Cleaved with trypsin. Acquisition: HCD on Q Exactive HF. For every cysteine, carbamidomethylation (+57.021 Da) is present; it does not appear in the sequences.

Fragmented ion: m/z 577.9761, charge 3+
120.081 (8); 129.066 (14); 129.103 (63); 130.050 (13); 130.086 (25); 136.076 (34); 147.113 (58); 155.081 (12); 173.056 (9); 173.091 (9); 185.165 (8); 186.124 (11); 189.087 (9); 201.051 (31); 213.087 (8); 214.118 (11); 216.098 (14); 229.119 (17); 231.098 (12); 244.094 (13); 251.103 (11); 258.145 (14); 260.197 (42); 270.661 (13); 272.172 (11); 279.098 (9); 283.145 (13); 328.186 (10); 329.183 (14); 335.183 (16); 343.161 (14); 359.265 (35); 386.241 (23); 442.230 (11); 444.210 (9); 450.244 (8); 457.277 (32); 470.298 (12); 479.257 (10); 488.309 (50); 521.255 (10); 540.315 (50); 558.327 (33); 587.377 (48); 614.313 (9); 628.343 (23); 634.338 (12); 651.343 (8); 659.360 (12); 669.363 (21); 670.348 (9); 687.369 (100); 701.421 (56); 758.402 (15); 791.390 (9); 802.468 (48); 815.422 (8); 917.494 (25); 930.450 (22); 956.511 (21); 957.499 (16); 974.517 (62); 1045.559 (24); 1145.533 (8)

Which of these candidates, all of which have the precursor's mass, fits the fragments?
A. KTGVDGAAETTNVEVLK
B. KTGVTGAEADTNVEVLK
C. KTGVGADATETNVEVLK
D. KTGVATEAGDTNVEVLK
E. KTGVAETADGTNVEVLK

KTGVATEAGDTNVEVLK, choice D.

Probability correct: 99%
Ions assigned: {"int(AG)": 129.066, "y1-H2O": 129.103, "y1-NH3": 130.086, "y1": 147.113, "int(AT-H2O)": 155.081, "int(GD)": 173.056, "int(AT)": 173.091, "int(NV-CO)": 186.124, "int(TE-H2O)": 213.087, "int(NV)": 214.118, "int(TN)": 216.098, "int(VE)": 229.119, "int(TE)": 231.098, "int(AGD)": 244.094, "int(TGV)": 258.145, "y2": 260.197, "b6-H2O 2+": 270.661, "int(VEV)": 328.186, "int(TGVA)": 329.183, "b7-H2O 2+": 335.183, "int(NVE)": 343.161, "y3": 359.265, "b4": 386.241, "int(NVEV)": 442.230, "int(TNVE)": 444.210, "y8-H2O 2+": 450.244, "b5": 457.277, "y4-H2O": 470.298, "y4": 488.309, "b6-H2O": 540.315, "b6": 558.327, "y5": 587.377, "b7-H2O": 669.363, "b7-NH3": 670.348, "b7": 687.369, "y6": 701.421, "b8": 758.402, "y7": 802.468, "b9": 815.422, "y8": 917.494, "b10": 930.450, "y9-H2O": 956.511, "y9": 974.517, "y10": 1045.559}